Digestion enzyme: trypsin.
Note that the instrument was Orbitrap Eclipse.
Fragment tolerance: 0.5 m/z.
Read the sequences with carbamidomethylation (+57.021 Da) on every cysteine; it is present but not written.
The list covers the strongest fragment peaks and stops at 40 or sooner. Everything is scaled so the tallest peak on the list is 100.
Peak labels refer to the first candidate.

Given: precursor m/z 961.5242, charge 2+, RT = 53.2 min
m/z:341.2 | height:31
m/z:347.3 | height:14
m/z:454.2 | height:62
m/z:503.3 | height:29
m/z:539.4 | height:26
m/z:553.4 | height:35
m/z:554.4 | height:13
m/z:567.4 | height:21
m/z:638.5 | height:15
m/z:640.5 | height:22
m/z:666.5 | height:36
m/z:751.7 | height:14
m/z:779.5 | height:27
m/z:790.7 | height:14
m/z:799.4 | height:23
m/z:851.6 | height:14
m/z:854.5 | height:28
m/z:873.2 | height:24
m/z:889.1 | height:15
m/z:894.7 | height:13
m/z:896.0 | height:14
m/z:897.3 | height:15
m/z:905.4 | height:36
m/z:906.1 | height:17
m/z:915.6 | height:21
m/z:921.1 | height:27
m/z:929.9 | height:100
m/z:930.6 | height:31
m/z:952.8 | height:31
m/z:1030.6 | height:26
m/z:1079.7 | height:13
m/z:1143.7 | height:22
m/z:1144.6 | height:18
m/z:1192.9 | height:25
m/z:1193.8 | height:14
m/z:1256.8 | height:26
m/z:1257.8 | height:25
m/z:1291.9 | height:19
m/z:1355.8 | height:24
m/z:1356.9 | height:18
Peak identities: 347.3 (y3); 503.3 (y5); 640.5 (y6); 915.6 (y8); 1030.6 (y9); 1143.7 (y10); 1256.8 (y11); 1355.8 (y12); 905.4 (y16(2+)); 454.2 (b4); 567.4 (b5); 666.5 (b6); 779.5 (b7); 539.4 (a5); 638.5 (a6); 952.8 (p-H2O(2+)); 1144.6 (y10 M+1); 1257.8 (y11 M+1); 1356.9 (y12 M+1)
Possible identities:
- IPDQLVILDM[+15.9949]KHGVEAK - 99%
Mods: oxidation on M10
Formula: C85H144N22O26S
Theoretical neutral mass: 1921.0343 Da
Bond coverage: 10 of 16
Order not fixed by the main ion series: P2-Q4, M10-K11, G13-V14, E15-K17